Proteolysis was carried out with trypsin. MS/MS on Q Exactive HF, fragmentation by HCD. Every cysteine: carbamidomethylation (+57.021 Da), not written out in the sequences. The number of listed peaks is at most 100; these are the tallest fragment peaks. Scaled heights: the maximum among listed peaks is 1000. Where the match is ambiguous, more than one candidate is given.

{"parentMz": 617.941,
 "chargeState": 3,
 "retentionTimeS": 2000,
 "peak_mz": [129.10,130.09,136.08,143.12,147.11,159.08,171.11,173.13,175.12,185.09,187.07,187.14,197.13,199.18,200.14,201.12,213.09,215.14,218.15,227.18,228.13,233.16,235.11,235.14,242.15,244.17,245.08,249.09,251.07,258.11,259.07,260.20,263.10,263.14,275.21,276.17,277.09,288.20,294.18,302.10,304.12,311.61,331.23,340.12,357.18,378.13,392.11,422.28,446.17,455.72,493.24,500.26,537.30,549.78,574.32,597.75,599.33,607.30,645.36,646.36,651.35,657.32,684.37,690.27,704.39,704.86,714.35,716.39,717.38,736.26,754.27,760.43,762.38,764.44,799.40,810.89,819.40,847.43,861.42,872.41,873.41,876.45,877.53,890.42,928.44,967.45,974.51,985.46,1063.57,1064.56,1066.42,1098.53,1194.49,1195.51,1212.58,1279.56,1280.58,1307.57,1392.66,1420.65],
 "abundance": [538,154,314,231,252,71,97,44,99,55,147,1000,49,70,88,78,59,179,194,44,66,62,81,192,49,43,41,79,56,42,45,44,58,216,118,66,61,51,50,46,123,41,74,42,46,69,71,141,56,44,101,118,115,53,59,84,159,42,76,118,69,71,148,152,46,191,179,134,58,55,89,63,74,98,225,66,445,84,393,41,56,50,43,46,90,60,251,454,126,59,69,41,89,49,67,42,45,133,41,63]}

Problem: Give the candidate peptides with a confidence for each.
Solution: M[Oxidation]EDFTGGLGEDFDFKK - confident, 99%

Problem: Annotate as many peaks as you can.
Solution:
129.10	y1-H2O
130.09	y1-NH3
147.11	y1
213.09	b2-CH4SO
228.13	internal-GGL
249.09	a2
259.07	b2-H2O
275.21	y2
277.09	b2
302.10	internal-GED
357.18	internal-GLGE
378.13	internal-DFD
392.11	b3
422.28	y3
455.72	y7-H2O^2
493.24	y8^2
537.30	y4
549.78	y9^2
657.32	y12^2
684.37	y5
690.27	b7-CH4SO
736.26	b7-H2O
754.27	b7
799.40	y6
928.44	y7
967.45	y8-H2O
985.46	y8
1212.58	y11

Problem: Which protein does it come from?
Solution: Calpain catalytic domain-containing protein (pdam_00019720, A0A3M6TZA6, Pocillopora damicornis), residues 188 to 203; number of other genes with the same peptide: 1.

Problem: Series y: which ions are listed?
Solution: y1, y2, y3, y4, y5, y6, y7, y8, y9, y11 and y12.

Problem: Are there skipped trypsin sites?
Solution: Cleavage was missed after K15, for a total of 1.

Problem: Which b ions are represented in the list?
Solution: b2, b3 and b7.